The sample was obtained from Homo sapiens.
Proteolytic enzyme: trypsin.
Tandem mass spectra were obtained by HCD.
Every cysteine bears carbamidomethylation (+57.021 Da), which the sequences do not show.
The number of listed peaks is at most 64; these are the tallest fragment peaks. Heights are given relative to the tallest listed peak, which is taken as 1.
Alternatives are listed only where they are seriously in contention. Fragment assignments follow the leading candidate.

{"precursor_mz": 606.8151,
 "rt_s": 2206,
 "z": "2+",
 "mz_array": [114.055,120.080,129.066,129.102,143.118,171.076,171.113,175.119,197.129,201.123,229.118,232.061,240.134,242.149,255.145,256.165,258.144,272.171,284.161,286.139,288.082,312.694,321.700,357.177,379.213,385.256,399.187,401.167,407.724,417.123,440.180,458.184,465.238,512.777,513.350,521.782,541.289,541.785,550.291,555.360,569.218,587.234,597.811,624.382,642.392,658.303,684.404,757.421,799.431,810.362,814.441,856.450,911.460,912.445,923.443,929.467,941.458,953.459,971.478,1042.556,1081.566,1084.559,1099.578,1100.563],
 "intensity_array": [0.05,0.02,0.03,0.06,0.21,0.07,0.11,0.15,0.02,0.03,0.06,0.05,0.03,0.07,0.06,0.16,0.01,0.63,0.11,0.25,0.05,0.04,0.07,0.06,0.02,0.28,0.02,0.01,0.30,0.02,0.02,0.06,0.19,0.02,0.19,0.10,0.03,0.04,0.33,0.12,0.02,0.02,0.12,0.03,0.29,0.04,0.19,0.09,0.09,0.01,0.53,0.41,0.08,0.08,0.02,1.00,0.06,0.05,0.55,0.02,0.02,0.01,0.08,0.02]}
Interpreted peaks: b1 at 114.06 | int(GL-CO) at 143.12 | b2 at 171.08 | int(GL) at 171.11 | y1 at 175.12 | int(LD-CO) at 201.12 | int(LD) at 229.12 | int(EK-H2O) at 240.13 | y2-NH3 at 255.15 | a3 at 256.17 | int(EK) at 258.14 | y2 at 272.17 | b3 at 284.16 | int(GLD) at 286.14 | int(DGD) at 288.08 | y5-H2O^2+ at 312.69 | y5^2+ at 321.70 | y6^2+ at 379.21 | y3 at 385.26 | b4 at 399.19 | int(LDGD) at 401.17 | y7^2+ at 407.72 | int(DGDE) at 417.12 | y8^2+ at 465.24 | y9-H2O^2+ at 512.78 | y4 at 513.35 | y9^2+ at 521.78 | y10-H2O^2+ at 541.29 | y10^2+ at 550.29 | precursor-H2O^2+ at 597.81 | y5-H2O at 624.38 | y5 at 642.39 | y6 at 757.42 | b8-H2O at 810.36 | y7 at 814.44 | y8-H2O at 911.46 | y8-NH3 at 912.45 | b9-H2O at 923.44 | y8 at 929.47 | b9 at 941.46 | y9 at 1042.56 | y10-H2O at 1081.57 | y10 at 1099.58
Best candidate: (+42.01)-AGLDGDEKLPR
Confidence: very strong
Runners-up: none close
Precursor mass error: +0.8 ppm
Share of listed intensity explained: 76%
Bond coverage: 10 of 10
From protein: Killer cell lectin-like receptor subfamily G member 2 (KLRG2, A4D1S0)
Location: 237-247